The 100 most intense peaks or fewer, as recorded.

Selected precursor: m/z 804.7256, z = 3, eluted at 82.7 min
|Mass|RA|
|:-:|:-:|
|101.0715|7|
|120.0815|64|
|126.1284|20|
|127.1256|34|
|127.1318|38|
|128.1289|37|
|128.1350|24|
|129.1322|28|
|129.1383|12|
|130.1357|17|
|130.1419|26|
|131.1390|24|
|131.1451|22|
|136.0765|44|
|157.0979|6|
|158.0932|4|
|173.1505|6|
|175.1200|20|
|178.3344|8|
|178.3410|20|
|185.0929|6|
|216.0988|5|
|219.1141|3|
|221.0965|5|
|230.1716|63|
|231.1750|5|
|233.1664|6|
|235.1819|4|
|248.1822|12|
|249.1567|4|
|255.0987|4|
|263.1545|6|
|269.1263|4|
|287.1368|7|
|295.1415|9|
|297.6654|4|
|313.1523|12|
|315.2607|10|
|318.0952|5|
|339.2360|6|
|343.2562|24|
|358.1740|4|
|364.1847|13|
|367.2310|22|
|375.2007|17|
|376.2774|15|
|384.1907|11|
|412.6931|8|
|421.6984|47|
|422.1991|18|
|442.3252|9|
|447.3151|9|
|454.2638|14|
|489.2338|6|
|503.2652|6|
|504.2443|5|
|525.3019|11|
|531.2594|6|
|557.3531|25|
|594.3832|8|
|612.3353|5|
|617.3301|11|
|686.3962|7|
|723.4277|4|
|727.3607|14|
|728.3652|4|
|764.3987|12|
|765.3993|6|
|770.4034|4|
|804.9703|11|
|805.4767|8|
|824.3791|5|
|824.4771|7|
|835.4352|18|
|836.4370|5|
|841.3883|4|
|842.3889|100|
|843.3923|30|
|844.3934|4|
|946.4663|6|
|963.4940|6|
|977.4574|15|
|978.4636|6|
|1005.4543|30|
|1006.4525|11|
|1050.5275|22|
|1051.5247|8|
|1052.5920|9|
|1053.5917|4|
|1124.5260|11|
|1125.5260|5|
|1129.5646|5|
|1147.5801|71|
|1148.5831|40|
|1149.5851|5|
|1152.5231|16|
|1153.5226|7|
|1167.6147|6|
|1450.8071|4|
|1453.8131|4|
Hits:
  [+229.1629]-HSASDDYFIPSQAFLEAER: 99%
Formula: C105[13C]4H159N26[15N]O35
Error: -1.9 ppm
Intensity explained: 83%
Cleavages seen: 17 of 18
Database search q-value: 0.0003
Order taken from the database: A17-E18
Peak labels: 101.0715 is immonium Q, 120.0815 is immonium F, 126.1284 is reporter ion, 127.1256 is reporter ion, 127.1318 is reporter ion, 128.1289 is reporter ion, 128.1350 is reporter ion, 129.1322 is reporter ion, 129.1383 is reporter ion, 130.1357 is reporter ion, 130.1419 is reporter ion, 131.1390 is reporter ion, 131.1451 is reporter ion, 136.0765 is immonium Y, 157.0979 is internal-PS-CO, 158.0932 is y1-NH3, 175.1200 is y1, 185.0929 is internal-PS, 216.0988 is internal-SQ, 219.1141 is internal-AF, 230.1716 is cleaved tag, 231.1750 is cleaved tag iso1, 263.1545 is b3++, 287.1368 is y2-NH3, 295.1415 is internal-PSQ-H2O, 297.6654 is b4-H2O++, 313.1523 is internal-PSQ, 318.0952 is internal-SDD, 339.2360 is a1, 358.1740 is y3-NH3, 364.1847 is b5++, 367.2310 is b1, 375.2007 is y3, 384.1907 is internal-PSQA, 412.6931 is b6-H2O++, 421.6984 is b6++, 422.1991 is b6++ iso1, 454.2638 is b2, 504.2443 is y4, 525.3019 is b3, 531.2594 is internal-PSQAF, 612.3353 is b4, 617.3301 is y5, 727.3607 is b5, 728.3652 is b5 iso1, 764.3987 is y6, 765.3993 is y6 iso1, 824.3791 is b6-H2O, 835.4352 is y7, 836.4370 is y7 iso1, 842.3889 is b6, 843.3923 is b6 iso1, 844.3934 is b6 iso2, 946.4663 is y8-NH3, 963.4940 is y8, 977.4574 is a7, 978.4636 is a7 iso1, 1005.4543 is b7, 1006.4525 is b7 iso1, 1050.5275 is y9, 1051.5247 is y9 iso1, 1124.5260 is a8, 1125.5260 is a8 iso1, 1129.5646 is y10-H2O, 1147.5801 is y10, 1148.5831 is y10 iso1, 1149.5851 is y10 iso2, 1152.5231 is b8, 1153.5226 is b8 iso1

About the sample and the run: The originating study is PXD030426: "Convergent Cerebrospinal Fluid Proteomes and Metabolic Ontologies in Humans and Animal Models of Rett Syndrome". Species in the dataset: Homo sapiens and Rattus norvegicus. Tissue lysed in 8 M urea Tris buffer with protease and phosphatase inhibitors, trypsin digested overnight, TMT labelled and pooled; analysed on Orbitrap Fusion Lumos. The peptides result from digestion with trypsin. Fragmentation was carried out by HCD, with Orbitrap Fusion Lumos as the instrument.